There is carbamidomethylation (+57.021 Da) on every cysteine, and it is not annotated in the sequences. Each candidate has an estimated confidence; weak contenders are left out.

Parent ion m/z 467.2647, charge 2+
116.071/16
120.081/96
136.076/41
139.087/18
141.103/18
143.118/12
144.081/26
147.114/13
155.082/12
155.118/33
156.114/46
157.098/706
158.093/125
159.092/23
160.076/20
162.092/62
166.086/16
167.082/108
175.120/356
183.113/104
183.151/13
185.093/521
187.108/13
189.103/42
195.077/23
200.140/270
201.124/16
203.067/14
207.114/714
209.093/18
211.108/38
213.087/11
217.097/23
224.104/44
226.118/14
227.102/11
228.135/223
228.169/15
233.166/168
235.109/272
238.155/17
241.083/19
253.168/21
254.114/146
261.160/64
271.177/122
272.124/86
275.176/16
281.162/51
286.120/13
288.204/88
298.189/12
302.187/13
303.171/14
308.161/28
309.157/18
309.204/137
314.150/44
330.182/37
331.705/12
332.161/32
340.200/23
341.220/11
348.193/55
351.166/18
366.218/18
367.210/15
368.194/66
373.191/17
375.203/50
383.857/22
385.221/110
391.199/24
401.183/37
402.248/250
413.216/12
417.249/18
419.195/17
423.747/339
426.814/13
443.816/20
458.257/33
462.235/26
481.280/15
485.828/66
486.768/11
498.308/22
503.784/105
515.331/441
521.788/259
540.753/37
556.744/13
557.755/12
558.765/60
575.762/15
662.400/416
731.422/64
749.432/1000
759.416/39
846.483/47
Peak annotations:
y1 +R 175.12
y2 +L 288.20
y3 +N 402.25
y4 +I 515.33
y5 +F 662.40
y5++ 331.71
y6 +S 749.43
y7 +P 846.48
y7++ 423.75
b2 +SP 185.09
b3 +S 272.12
b4 +F 419.20
b7 +INL 759.42
y1-NH3 158.09
y2-NH3 271.18
y3-NH3 385.22
y4-NH3 498.31
y6-H2O 731.42
y6-H2O++ 366.22
b2-H2O 167.08
b3-H2O 254.11
b4-H2O 401.18
a2 157.10
a4 391.20
p-H2O++ 458.26
IN-CO internal 200.14
SF-CO internal 207.11
SF-H2O internal 217.10
IN internal 228.14
FI-CO internal 233.17
SF internal 235.11
FI internal 261.16
PSF-H2O internal 314.15
SFI-H2O internal 330.18
PSF internal 332.16
INL internal 341.22
SFI internal 348.19
FIN internal 375.20
SFIN internal 462.24
F immonium 120.08
Suggested sequence: SPSFINLR (0.99)
Modified residues: none; Chemical formula: C42H68N12O12; Calculated mass: 932.5080 Da; Cleavages seen: 7 of 7; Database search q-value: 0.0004; Protein match: Calpain, invertebrate (MGAL_10B085742, A0A8B6BV54); Residues: 362-369; Measured neutral mass: 932.515 Da; Residues whose order the peaks leave open: none

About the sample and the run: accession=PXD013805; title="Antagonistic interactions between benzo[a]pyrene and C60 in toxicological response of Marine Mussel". This sample is of Mytilus galloprovincialis origin. The sample: material: digestive gland. enzyme=trypsin. Data acquired on LTQ Orbitrap Velos.